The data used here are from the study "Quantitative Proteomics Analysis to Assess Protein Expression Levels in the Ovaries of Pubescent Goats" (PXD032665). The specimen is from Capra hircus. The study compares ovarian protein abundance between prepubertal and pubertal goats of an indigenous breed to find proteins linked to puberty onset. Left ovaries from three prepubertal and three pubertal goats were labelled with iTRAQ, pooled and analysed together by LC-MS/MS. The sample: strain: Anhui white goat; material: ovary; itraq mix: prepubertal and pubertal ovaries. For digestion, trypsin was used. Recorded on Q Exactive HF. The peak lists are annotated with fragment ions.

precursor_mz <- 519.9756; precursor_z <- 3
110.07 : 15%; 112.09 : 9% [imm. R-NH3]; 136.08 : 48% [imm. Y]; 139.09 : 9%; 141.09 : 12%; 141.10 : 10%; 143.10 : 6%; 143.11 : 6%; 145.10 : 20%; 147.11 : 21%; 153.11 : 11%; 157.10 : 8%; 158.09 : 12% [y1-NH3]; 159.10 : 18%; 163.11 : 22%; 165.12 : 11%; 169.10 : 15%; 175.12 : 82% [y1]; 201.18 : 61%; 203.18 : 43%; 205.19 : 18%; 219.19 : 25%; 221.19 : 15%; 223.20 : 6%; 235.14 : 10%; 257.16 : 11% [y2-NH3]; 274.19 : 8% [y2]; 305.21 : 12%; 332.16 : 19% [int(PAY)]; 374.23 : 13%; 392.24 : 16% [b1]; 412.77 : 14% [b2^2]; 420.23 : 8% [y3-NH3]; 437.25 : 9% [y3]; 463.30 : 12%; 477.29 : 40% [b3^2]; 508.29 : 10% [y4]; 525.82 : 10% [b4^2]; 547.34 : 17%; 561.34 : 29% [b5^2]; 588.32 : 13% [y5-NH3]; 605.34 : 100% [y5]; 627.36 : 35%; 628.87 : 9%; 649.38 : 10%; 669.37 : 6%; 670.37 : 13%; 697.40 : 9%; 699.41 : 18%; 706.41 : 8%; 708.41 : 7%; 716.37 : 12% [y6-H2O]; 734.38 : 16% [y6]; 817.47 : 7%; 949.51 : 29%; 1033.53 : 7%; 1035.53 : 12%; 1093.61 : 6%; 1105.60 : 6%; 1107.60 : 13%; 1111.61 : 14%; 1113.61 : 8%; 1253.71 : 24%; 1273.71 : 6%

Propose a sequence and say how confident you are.
(+304.21)-SK(+304.21)EPAYVR
Conf.: 99%
Other possibilities: -